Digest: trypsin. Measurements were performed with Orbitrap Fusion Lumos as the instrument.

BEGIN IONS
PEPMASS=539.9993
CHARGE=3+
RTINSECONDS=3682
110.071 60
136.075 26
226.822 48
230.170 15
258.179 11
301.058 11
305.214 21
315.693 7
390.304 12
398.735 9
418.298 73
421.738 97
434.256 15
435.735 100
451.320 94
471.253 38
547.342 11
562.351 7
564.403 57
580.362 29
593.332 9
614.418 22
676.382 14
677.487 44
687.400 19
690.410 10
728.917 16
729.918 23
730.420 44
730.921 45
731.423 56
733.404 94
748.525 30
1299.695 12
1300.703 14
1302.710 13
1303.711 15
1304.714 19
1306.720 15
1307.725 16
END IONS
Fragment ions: 451.320 is y1, 564.403 is y2, 677.487 is y3, 748.525 is y4, 434.256 is b1, 547.342 is b2, 676.382 is b3, 733.404 is b4, 435.735 is b5^2+, 471.253 is b6^2+, 110.071 is imm(H), 305.214 is whole tag
Proposed sequence: [+304.2071]-ELT[+27.9949]GHALLK[+304.2071]
P(correct): 0.90
Modifications: a TMTpro tag on the N-terminus, formylation on T3 and a TMTpro tag on K9; Calculated mass: 1616.9747 Da; Precursor error: +0.9 ppm; Bonds covered: 8 of 8; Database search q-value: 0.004; Source protein: Small ribosomal subunit protein uS4A (rpsD1, Q6MJ35); Position in protein: 86-94; Species: Bdellovibrio bacteriovorus; Observed mass: 1616.976 Da